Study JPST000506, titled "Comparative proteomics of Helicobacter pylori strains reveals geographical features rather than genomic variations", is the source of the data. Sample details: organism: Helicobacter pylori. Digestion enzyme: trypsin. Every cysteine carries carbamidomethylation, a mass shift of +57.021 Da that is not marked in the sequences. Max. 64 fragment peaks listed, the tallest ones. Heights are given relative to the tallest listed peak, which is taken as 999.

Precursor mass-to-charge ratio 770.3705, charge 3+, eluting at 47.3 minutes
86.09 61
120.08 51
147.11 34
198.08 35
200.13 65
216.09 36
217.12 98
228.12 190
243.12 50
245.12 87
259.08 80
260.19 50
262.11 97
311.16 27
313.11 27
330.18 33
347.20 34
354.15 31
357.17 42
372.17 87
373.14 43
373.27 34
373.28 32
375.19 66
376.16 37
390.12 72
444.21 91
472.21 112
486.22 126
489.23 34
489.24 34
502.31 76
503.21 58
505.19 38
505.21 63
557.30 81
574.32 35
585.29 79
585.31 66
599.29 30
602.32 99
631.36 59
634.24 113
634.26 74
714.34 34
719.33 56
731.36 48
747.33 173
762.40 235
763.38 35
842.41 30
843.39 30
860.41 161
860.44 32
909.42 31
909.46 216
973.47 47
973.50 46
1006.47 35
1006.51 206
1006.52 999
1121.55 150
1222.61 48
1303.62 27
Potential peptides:
1. AGVFNIEELNTDPFMEELIK (prob. 99%)
Mods: none
Elemental formula: C104H161N23O34S
Precursor mass error: -17.3 ppm
Intensity explained: 52%
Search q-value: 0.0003
Assignments:
* 373.28 = y3 +LIK
* 502.31 = y4 +E
* 631.36 = y5 +E
* 762.40 = y6 +M
* 909.46 = y7 +F
* 1006.52 = y8 +P
* 1121.55 = y9 +D
* 1222.61 = y10 +T
* 375.19 = b4
* 489.24 = b5 +N
* 602.32 = b6 +I
* 731.36 = b7 +E
* 860.41 = b8 +E
* 973.50 = b9 +L
* 1303.62 = b12 +NTD
* 472.21 = b5-NH3
* 585.31 = b6-NH3
* 714.34 = b7-NH3
* 842.41 = b8-H2O
* 843.39 = b8-NH3
* 486.22 = NIEE internal
* 505.21 = PFME internal
* 86.09 = imm. L/I